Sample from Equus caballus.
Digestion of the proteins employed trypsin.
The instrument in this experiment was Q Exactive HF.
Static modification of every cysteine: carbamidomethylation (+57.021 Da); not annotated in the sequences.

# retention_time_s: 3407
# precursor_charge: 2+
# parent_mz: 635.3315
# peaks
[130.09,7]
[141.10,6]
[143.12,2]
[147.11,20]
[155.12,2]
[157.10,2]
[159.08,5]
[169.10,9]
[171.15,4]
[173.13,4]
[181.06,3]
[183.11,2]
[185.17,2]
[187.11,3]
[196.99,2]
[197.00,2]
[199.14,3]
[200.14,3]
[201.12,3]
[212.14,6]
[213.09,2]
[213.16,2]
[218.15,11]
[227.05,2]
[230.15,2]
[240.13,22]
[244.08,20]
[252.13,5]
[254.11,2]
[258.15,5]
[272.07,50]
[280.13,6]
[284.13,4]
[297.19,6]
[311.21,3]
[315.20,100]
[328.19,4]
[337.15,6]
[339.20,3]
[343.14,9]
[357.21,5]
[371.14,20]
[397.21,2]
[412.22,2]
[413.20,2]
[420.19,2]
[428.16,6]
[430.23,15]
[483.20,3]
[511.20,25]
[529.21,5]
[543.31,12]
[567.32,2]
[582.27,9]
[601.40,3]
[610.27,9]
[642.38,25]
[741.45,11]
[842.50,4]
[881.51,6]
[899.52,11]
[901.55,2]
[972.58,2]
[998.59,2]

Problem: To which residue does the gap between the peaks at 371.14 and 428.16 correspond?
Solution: gap=57.02; residue=glycine (G); residue mass=57.02

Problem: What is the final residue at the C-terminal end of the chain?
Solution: Lysine (K)

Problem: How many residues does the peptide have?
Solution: Number of residues: 12.

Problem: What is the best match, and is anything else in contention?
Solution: [Gln->pyro-Glu]-QCVGTVVLDPAK - secure

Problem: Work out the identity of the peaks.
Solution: y1-NH3 (130.09) | int(PA-CO) (141.10) | y1 (147.11) | int(VG) (157.10) | int(GT) (159.08) | int(PA) (169.10) | int(VV-CO) (171.15) | int(VL-CO) (185.17) | int(VV) (199.14) | y2-H2O (200.14) | y2-NH3 (201.12) | int(DP) (213.09) | int(VL) (213.16) | y2 (218.15) | int(VGT-H2O) (240.13) | a2 (244.08) | int(VGT) (258.15) | b2 (272.07) | int(DPA) (284.13) | y3-H2O (297.19) | y3 (315.20) | int(VLD) (328.19) | a3 (343.14) | int(VGTV) (357.21) | b3 (371.14) | int(LDPA) (397.21) | y4-H2O (412.22) | y4-NH3 (413.20) | b4 (428.16) | y4 (430.23) | b5-H2O (511.20) | b5 (529.21) | y5 (543.31) | b6-H2O (610.27) | y6 (642.38) | y7 (741.45) | y8 (842.50) | y9-H2O (881.51) | y9 (899.52) | y10 (998.59)

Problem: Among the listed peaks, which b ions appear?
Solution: b2, b3, b4 and b5.